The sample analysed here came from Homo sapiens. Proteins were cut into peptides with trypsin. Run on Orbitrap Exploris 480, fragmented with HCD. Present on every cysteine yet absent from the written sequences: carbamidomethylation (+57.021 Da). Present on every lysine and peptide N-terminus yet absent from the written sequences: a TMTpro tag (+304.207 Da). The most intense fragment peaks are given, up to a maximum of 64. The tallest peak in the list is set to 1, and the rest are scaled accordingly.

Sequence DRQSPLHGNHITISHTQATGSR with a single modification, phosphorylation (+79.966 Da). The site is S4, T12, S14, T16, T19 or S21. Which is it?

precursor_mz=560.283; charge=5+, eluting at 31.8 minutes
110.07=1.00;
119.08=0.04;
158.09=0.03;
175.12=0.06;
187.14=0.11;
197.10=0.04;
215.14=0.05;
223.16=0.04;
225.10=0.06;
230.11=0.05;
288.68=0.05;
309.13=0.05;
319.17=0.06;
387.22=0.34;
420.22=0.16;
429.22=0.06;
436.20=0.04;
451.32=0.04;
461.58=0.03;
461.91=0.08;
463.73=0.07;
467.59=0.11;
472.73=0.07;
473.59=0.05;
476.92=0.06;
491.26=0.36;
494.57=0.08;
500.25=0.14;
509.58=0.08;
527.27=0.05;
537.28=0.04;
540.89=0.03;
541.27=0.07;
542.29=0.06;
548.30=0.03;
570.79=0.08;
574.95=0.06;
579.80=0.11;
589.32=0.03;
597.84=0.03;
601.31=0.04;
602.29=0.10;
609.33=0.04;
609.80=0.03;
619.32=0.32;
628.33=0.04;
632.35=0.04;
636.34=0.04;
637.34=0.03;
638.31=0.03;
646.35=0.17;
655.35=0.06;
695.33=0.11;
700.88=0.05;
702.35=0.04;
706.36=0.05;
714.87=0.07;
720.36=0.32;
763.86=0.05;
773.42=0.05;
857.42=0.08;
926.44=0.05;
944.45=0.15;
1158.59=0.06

With the modification at S4, the peptide reads DRQS(+79.97)PLHGNHITISHTQATGSR. The evidence from b10+++ at 509.58, y11++ at 579.80 and b9++ at 695.33 fits S4 and not T12. The evidence from y11++ at 579.80, b9++ at 695.33 and y9 at 944.45 fits S4 and not S14. There is a fit between b9++ at 695.33, y7 at 720.36 and y9 at 944.45 and S4, and none between b9++ at 695.33, y7 at 720.36 and y9 at 944.45 and T16.

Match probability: 99%
Peak annotations:
175.12  y1
319.17  y3
420.22  y4
491.26  y5
619.32  y6
720.36  y7
857.42  y8
429.22  y8++
944.45  y9
472.73  y9++
1158.59  y11
579.80  y11++
636.34  y12++
527.27  y15+++
288.68  b2++
436.20  b4++
541.27  b6++
609.80  b7++
638.31  b8++
695.33  b9++
763.86  b10++
509.58  b10+++
158.09  y1-NH3
601.31  y6-H2O
602.29  y6-NH3
702.35  y7-H2O
926.44  y9-H2O
463.73  y9-H2O++
570.79  y11-H2O++
773.42  b4-H3PO4
387.22  b4-H3PO4++
589.32  b8-H3PO4++
646.35  b9-H3PO4++
714.87  b10-H3PO4++
187.14  internal IT-CO
197.10  internal SH-CO
215.14  internal IT
225.10  internal SH
230.11  internal TQ
309.13  internal HGN
110.07  imm(H)